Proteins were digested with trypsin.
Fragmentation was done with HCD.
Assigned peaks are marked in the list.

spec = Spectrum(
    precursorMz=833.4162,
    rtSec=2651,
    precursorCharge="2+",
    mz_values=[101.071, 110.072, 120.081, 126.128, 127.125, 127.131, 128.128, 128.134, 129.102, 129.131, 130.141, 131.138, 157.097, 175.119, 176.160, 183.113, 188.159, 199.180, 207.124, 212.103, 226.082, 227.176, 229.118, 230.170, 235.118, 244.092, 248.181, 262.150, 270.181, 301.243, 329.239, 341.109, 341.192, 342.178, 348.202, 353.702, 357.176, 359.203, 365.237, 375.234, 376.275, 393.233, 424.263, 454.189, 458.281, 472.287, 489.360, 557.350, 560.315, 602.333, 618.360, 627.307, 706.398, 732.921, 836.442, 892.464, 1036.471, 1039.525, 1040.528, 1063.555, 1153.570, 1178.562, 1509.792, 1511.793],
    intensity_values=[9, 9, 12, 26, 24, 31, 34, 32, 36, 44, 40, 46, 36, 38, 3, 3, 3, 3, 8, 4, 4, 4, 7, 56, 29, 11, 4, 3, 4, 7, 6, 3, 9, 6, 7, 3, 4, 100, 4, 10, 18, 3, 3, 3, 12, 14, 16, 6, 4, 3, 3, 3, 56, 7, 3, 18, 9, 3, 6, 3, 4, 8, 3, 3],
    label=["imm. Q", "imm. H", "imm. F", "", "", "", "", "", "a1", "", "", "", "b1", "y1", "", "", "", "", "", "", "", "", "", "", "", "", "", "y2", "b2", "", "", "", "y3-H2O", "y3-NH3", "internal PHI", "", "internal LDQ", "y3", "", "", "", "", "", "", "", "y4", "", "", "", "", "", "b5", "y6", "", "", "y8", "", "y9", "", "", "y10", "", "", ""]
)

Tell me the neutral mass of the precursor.
In daltons, 1664.818, from (m/z − 1.00728) × 2.

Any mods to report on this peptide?
The answer is yes: carbamylation on the N-terminus.

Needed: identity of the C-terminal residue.
R (arginine).

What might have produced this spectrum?
(carb)-ILDQNFGEPHIPSR, 99%

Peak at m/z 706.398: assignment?
The ion y6 accounts for m/z 706.398: the last 6 residues (PHIPSR), charge 1+.

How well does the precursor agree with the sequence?
By calculation the m/z is 833.4208, which means an error of -5.5 ppm.